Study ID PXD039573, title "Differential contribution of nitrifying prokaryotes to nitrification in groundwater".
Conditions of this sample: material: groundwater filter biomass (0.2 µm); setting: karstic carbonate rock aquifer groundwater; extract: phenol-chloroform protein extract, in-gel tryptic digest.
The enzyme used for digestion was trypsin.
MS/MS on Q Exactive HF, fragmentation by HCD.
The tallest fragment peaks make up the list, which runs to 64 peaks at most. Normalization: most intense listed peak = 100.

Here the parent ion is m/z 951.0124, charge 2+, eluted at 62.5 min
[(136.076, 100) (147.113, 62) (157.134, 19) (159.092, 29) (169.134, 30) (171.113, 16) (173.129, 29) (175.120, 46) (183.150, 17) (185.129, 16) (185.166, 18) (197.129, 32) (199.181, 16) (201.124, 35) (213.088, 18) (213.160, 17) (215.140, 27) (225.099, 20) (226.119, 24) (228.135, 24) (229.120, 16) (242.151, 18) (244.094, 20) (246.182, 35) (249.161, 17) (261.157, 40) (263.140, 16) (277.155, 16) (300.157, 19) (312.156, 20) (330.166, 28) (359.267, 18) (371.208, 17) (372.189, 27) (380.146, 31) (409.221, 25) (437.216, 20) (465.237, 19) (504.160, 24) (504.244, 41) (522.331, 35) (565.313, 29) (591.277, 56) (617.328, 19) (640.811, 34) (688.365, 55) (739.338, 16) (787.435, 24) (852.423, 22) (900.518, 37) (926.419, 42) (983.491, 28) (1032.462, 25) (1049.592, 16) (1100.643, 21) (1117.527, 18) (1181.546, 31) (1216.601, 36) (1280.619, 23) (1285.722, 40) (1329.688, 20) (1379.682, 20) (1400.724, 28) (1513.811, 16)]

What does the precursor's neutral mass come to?
1900.010 Da, which is the difference m/z − 1.00728 multiplied by 2.

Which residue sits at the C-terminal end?
It is lysine (K).

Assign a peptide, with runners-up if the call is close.
IADHSTNIAEEVVYIVK (very high, 99%)

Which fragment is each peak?
147.11 → y1 +K
246.18 → y2 +V
359.27 → y3 +I
522.33 → y4 +Y
1049.59 → y9
185.13 → b2 +IA
300.16 → b3 +D
437.22 → b4 +H
739.34 → b7 +STN
852.42 → b8 +I
1181.55 → b11 +AEE
591.28 → b11^2
1280.62 → b12 +V
640.81 → b12^2
1379.68 → b13 +V
157.13 → a2
409.22 → a4
136.08 → immonium Y